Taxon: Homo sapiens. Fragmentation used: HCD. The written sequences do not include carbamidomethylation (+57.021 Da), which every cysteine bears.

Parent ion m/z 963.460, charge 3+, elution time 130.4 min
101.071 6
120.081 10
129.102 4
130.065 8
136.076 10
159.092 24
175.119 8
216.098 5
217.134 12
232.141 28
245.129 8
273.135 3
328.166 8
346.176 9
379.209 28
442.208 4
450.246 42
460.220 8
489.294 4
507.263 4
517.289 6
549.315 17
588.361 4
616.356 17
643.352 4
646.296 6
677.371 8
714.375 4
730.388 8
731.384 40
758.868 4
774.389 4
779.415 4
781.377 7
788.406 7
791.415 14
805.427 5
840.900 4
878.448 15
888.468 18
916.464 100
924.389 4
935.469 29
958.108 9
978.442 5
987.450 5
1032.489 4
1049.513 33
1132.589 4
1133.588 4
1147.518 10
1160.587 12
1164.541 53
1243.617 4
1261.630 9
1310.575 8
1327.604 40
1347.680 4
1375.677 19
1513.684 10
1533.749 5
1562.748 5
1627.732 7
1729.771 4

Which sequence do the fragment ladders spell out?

The precursor's neutral mass is 2887.358 Da, given m/z 963.460 and charge 3+.

y-ion series, C-terminus onward, starting at 19.018 (water plus a proton):
y1 175.119: +156.101 = R
y2 232.141: +57.022 = G
y3 379.209: +147.068 = F
y4 450.246: +71.037 = A
y5 549.315: +99.069 = V
y6 677.371: +128.056 = Q
y7 791.415: +114.044 = N
y8 878.448: +87.033 = S
y9 935.469: +57.021 = G
y10 1049.513: +114.044 = N
y11 1164.541: +115.028 = D
y12 1327.604: +163.063 = Y
y13 1513.684: +186.080 = W
y14 1627.732: +114.048 = N
Mass difference, last y ion to MH+: 1260.63 = a stretch that the mass alone does not identify

Take a proton (1.007) as the start and read the b series from the N-terminus:
b? 517.289: +516.282 = a stretch that the mass alone does not identify
b? 616.356: +99.067 = V
b? 731.384: +115.028 = D
b? 788.406: +57.022 = G
b? 916.464: +128.058 = Q
b? 1160.587: +244.123 = a gap that could be F + P, or L/I + M
b? 1261.630: +101.043 = T
b? 1375.677: +114.047 = N

Partial sequence: [gap 516.282]VDGQ[gap 244.123]TNWYDNGSNQVAFGR.

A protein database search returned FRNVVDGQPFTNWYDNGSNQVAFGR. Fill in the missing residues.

FRNV weighs 516.281, for the gap of 516.282.
PF weighs 244.121, for the gap of 244.123.
The whole peptide comes to 2887.343 Da, against 2887.358 measured.

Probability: 0.99
Ions assigned: {"916.464": "b8", "1164.541": "y11", "450.246": "y4", "731.384": "b6", "1327.604": "y12", "1049.513": "y10", "935.469": "y9", "379.209": "y3", "232.141": "y2", "159.092": "imm(W)", "1375.677": "b12", "888.468": "a8", "549.315": "y5", "616.356": "b5", "878.448": "y8", "791.415": "y7", "1160.587": "b10", "217.134": "int(PF-CO)", "1147.518": "y11-NH3", "136.076": "imm(Y)", "120.081": "imm(F)", "1513.684": "y13", "346.176": "int(PFT)", "1261.630": "b11", "460.220": "int(PFTN)", "677.371": "y6", "1310.575": "y12-NH3", "245.129": "int(PF)", "328.166": "int(PFT-H2O)", "175.119": "y1", "788.406": "b7", "781.377": "b13++", "1627.732": "y14", "101.071": "imm(Q)", "646.296": "int(PFTNW)", "517.289": "b4", "978.442": "y17-NH3++", "216.098": "int(TN)", "1243.617": "b11-H2O", "1032.489": "y10-NH3", "588.361": "a5", "1133.588": "a10 isotope", "1132.589": "a10", "507.263": "b9++", "1347.680": "a12", "774.389": "y7-NH3", "489.294": "a4"}